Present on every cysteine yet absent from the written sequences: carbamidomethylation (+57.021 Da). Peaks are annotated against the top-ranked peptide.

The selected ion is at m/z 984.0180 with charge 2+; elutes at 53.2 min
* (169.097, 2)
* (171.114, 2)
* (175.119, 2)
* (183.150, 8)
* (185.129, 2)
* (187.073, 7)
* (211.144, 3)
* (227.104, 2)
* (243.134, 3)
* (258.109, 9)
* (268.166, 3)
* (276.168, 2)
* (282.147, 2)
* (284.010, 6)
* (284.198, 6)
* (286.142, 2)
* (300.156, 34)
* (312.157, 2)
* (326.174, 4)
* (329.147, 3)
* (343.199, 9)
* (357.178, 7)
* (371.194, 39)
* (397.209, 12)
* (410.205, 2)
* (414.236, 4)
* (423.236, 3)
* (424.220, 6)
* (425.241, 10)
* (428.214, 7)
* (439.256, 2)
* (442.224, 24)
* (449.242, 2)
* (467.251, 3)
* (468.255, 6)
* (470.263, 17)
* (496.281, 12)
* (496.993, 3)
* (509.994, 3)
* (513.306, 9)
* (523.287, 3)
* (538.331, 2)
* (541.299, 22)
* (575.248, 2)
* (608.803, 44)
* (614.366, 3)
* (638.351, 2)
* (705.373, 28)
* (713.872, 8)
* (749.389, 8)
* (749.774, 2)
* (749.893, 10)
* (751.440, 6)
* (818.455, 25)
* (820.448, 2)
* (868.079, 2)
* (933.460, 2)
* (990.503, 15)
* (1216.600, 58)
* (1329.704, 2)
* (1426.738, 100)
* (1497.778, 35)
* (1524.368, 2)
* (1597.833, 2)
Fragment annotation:
y1: 175.119
y2: 276.168
y3: 423.236
y6: 705.373
y7: 818.455
y9: 990.503
y11: 1216.600
y11 2+: 608.803
y13: 1426.738
y13 2+: 713.872
y14: 1497.778
y14 2+: 749.389
b2: 187.073
b3: 300.156
b4: 371.194
b5: 470.263
b6: 541.299
b7: 638.351
b8: 751.440
b3-H2O: 282.147
b6-H2O: 523.287
a4: 343.199
a6: 513.306
int. AP: 169.097
int. AV: 171.114
int. PL-CO: 183.150
int. LA: 185.129
int. PL: 211.144
int. PE: 227.104
int. EL: 243.134
int. VAP: 268.166
int. LAV: 284.198
int. GDL: 286.142
int. DLP: 326.174
int. LPEG: 397.209
y14 2+ 13C: 749.893
Proposed peptides:
#1 GELAVAPLPEGDLPGQFTR [0.99]
PTMs: none; Mass error: +2.8 ppm; Intensity explained: 80%; Cleavages seen: 13 of 18; Protein match: Protein Smaug homolog 1 (SAMD4A, Q9UPU9); Location: 481-499; Taxon: Homo sapiens

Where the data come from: This one is from Homo sapiens. The technique used to fragment the peptides was HCD.